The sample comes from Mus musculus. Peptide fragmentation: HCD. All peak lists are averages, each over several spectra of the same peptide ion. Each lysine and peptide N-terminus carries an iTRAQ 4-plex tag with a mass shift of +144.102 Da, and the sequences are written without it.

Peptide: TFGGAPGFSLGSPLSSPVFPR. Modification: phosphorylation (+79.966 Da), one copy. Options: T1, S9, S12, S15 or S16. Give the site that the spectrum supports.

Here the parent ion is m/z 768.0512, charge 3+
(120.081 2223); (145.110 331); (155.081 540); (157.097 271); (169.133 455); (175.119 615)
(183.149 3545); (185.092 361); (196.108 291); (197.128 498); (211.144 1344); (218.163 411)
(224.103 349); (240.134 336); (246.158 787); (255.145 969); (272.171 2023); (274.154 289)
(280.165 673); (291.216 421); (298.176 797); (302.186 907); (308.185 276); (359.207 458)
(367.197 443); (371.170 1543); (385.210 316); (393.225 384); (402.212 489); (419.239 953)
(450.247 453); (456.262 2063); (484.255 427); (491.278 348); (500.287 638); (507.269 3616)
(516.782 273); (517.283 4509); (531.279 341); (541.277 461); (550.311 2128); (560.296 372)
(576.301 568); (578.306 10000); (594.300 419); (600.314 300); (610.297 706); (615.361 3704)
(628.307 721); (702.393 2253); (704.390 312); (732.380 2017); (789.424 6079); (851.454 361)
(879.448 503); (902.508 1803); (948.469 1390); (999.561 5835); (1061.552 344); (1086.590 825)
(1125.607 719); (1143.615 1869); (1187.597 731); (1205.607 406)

Assigned site S9: TFGGAPGFS(ph)LGSPLSSPVFPR. The ions y10 at 1086.590 and y11 at 1143.615 fit S9 and not S12. Placement on S9 fits y7 at 789.424, y9 at 999.561 and y11 at 1143.615; placement on S15 does not. Looking at y6 at 702.393, y7 at 789.424 and y9 at 999.561, the match is with S9, not with S16.

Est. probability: 99%
Fragment annotation: 120.081 immonium F | 145.110 intact tag | 155.081 internal-PG | 157.097 internal-SP-CO | 169.133 internal-PV-CO | 175.119 y1 | 183.149 internal-PL-CO | 185.092 internal-SP | 197.128 internal-PV | 211.144 internal-PL | 218.163 a1 | 246.158 b1 | 255.145 y2-NH3 | 272.171 y2 | 280.165 internal-SPL-H2O | 298.176 internal-SPL | 308.185 y5^2 | 385.210 internal-SPLS | 393.225 b2 | 402.212 y3-NH3 | 419.239 y3 | 450.247 b3 | 491.278 y9-H2O^2 | 500.287 y9^2 | 507.269 b4 | 550.311 a5 | 560.296 b5-H2O | 578.306 b5 | 615.361 y5 | 702.393 y6 | 704.390 a7 | 732.380 b7 | 789.424 y7 | 851.454 a8 | 879.448 b8 | 902.508 y8 | 948.469 b9-H3PO4 | 999.561 y9 | 1061.552 b10-H3PO4 | 1086.590 y10 | 1125.607 y11-H2O | 1143.615 y11 | 1205.607 b12-H3PO4